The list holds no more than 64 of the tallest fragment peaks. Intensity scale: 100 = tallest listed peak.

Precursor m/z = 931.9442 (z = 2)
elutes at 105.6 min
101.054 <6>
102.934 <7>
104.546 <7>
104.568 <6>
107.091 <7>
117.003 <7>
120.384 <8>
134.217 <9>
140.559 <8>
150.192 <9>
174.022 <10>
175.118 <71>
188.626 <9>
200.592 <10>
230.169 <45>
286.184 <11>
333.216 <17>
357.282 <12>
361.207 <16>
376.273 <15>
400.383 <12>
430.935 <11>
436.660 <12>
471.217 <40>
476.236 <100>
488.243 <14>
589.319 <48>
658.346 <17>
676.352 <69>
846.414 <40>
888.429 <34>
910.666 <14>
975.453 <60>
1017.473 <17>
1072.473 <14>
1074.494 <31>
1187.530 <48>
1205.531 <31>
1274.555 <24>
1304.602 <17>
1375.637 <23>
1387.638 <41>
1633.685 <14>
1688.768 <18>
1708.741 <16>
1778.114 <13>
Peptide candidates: {"[TMT6plex]-MDLSPDEGMVAPTDR": "99%"}
PTMs: a TMT 6/10/11-plex tag on the N-terminus | Theoretical neutral mass: 1861.8753 Da | Error: -0.8 ppm | Share of listed intensity explained: 78% | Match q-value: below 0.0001 | Protein match: Microtubule-associated protein (MAP4, A0ABI8AQJ9) | Location: 365-379
Peak annotations:
101.054 <6> (unknown)
102.934 <7> (unknown)
104.546 <7> (unknown)
104.568 <6> (unknown)
107.091 <7> (unknown)
117.003 <7> (unknown)
120.384 <8> (unknown)
134.217 <9> (unknown)
140.559 <8> (unknown)
150.192 <9> (unknown)
174.022 <10> (unknown)
175.118 <71> (y1)
188.626 <9> (unknown)
200.592 <10> (unknown)
230.169 <45> (cleaved tag)
286.184 <11> (unknown)
333.216 <17> (a1)
357.282 <12> (unknown)
361.207 <16> (b1)
376.273 <15> (unknown)
400.383 <12> (unknown)
430.935 <11> (unknown)
436.660 <12> (unknown)
471.217 <40> (y4-NH3)
476.236 <100> (b2)
488.243 <14> (y4)
589.319 <48> (b3)
658.346 <17> (y6)
676.352 <69> (b4)
846.414 <40> (y8)
888.429 <34> (b6)
910.666 <14> (unknown)
975.453 <60> (y9)
1017.473 <17> (b7)
1072.473 <14> (y10-H2O)
1074.494 <31> (b8)
1187.530 <48> (y11)
1205.531 <31> (b9)
1274.555 <24> (y12)
1304.602 <17> (b10)
1375.637 <23> (b11)
1387.638 <41> (y13)
1633.685 <14> (unknown)
1688.768 <18> (b14)
1708.741 <16> (unknown)
1778.114 <13> (unknown)

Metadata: The sample was sourced from Felis catus. Recorded for this sample: material: kidney cortex. Digestion: trypsin. Data acquired on Orbitrap Fusion Lumos.